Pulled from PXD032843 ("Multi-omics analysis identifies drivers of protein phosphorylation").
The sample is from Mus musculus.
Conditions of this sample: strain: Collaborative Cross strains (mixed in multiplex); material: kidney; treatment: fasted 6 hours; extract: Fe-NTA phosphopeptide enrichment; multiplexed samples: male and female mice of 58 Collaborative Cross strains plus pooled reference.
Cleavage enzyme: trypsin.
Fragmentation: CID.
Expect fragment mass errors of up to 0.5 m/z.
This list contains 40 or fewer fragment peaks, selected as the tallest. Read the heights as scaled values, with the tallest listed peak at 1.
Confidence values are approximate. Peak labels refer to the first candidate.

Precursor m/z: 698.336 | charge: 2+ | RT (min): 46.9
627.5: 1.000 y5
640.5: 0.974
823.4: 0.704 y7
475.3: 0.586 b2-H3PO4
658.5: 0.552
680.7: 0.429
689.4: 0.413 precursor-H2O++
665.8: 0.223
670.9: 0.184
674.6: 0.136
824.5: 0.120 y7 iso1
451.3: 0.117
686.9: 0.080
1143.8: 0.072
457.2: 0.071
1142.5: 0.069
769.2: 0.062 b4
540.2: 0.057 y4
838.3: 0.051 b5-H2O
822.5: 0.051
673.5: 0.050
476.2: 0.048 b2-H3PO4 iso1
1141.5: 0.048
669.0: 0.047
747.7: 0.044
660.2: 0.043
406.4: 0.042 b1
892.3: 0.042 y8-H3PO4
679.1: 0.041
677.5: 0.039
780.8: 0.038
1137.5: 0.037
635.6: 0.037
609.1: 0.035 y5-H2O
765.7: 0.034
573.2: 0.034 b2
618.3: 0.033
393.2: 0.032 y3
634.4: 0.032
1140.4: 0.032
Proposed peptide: [TMTpro]-TS[Phospho]PVSFMSR
Probability: 0.99
Calculated monoisotopic mass: 1394.6590 Da; Matched intensity: 48%; Bonds covered: 5 of 8; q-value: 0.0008; Protein match: Spectrin beta chain, erythrocytic (Sptb, P15508); Location: 2104-2112; Species: Mus musculus; Observed mass: 1394.657 Da; Order taken from the database: P3-V4, M7-R9